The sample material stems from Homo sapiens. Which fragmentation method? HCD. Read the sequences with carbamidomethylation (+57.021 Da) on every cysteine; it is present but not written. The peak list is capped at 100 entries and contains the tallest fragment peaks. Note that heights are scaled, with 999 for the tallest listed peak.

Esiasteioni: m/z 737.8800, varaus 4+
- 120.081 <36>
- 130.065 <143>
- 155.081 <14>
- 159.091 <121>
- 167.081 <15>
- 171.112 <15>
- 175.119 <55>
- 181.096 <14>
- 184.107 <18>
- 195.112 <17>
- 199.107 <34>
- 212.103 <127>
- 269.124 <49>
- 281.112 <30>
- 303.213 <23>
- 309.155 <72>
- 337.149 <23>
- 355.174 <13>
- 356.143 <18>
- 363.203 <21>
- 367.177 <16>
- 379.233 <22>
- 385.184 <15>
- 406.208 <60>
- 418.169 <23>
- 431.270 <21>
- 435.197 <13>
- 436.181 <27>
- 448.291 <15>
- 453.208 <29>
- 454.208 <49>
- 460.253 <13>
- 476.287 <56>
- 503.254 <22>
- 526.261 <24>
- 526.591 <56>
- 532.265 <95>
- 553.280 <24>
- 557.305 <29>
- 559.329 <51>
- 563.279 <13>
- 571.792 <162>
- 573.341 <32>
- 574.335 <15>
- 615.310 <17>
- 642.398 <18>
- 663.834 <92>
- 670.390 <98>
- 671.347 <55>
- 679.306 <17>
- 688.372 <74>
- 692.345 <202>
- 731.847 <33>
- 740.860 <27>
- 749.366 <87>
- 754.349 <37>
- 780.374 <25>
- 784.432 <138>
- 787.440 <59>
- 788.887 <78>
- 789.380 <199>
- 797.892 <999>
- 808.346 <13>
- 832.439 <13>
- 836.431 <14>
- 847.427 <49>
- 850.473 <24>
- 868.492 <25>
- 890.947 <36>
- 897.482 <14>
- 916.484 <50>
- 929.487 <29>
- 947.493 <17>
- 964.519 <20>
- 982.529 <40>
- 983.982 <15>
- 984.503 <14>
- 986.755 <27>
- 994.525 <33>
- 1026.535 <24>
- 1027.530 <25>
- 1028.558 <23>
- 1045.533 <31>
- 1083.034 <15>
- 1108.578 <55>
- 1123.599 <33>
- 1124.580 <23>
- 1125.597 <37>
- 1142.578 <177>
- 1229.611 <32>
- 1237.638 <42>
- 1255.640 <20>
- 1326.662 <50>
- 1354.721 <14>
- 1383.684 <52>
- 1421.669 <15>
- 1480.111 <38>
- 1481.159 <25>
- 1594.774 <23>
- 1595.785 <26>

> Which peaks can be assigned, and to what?
175.119: y1 +R, 303.213: y2 +K, 431.270: y3 +Q, 559.329: y4 +Q, 688.372: y5 +E, 787.440: y6 +V, 916.484: y7 +E, 1045.533: y8 +E, 1142.578: y9 +P, 571.792: y9 2+, 1229.611: y10 +S, 615.310: y10 2+, 1326.662: y11 +P, 663.834: y11 2+, 1383.684: y12 +G, 692.345: y12 2+, 749.366: y13 2+ +N, 1594.774: y14 +P, 797.892: y14 2+, 532.265: y14 3+, 847.427: y15 2+ +V, 890.947: y16 2+ +S, 983.982: y17 2+ +W, 1083.034: y19 2+ +PT, 212.103: b3 +GGP, 309.155: b4 +P, 406.208: b5 +P, 671.347: b8 +PPA, 784.432: b9 +L, 982.529: b11 +PT, 1255.640: b13 +WS, 1354.721: b14 +V, 563.279: y9-NH3 2+, 740.860: y13-NH3 2+, 788.887: y14-H2O 2+, 789.380: y14-NH3 2+, 964.519: b11-H2O, 1237.638: b13-H2O, 184.107: a3, 155.081: internal-GP, 171.112: internal-PT-CO, 181.096: internal-PT-H2O, 195.112: internal-PP, 199.107: internal-PT, 269.124: internal-PNG, 356.143: internal-PEE, 363.203: internal-PPPA, 367.177: internal-PTW-H2O, 379.233: internal-PPAL, 385.184: internal-PTW, 453.208: internal-PNGPS, 460.253: internal-PPPPA, 476.287: internal-PPPAL, 557.305: internal-PPPPPA, 573.341: internal-PPPPAL, 159.091: imm W, 1595.785: y14 iso1

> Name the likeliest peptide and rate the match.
{"GGPPPPPALPTWSVPNGPSPEEVEQQKR": "very high"}

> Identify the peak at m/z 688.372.
The annotation at m/z 688.372 is y5, which stands for the last 5 residues (EQQKR), charge 1+.

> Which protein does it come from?
Vasodilator-stimulated phosphoprotein (VASP, P50552), residues 116 to 143.

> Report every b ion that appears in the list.
b3, b4, b5, b8, b9, b11, b13 and b14.

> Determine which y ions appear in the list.
y1, y2, y3, y4, y5, y6, y7, y8, y9, y10, y11, y12, y13, y14, y15, y16, y17 and y19.